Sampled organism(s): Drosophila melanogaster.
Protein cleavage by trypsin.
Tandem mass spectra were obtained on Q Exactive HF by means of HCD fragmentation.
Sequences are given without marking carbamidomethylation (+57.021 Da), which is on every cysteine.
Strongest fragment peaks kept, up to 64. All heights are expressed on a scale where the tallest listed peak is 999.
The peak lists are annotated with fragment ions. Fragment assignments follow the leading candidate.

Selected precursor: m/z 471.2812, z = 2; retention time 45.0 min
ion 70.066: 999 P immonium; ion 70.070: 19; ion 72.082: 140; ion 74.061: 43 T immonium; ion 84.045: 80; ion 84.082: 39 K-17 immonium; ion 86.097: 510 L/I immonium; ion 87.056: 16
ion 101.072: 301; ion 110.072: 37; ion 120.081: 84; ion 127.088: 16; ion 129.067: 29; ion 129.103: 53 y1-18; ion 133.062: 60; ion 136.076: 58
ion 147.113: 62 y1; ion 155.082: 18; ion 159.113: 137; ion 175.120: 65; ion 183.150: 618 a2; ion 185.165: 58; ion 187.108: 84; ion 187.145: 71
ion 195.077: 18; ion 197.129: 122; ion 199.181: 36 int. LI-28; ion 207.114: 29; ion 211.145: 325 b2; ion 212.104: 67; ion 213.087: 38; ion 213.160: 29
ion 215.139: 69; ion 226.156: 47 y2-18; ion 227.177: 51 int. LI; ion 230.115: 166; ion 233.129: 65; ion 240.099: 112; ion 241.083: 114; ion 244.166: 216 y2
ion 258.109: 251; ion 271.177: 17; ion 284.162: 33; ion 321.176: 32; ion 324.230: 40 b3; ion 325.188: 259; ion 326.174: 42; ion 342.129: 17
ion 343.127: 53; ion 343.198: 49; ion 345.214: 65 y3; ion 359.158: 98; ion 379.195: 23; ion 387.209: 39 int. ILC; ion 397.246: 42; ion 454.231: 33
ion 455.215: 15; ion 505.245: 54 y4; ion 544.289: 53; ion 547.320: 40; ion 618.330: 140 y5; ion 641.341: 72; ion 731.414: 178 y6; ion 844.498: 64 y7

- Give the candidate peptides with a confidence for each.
  PLILCTPK (99%)

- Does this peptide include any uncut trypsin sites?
  None present.

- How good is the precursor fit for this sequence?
  The m/z calculates to 471.2781, so the error is +6.7 ppm.

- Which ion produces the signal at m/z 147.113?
  The peak at m/z 147.113 is y1: the last residue (K), charge 1+.

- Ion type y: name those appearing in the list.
  y1, y2, y3, y4, y5, y6 and y7.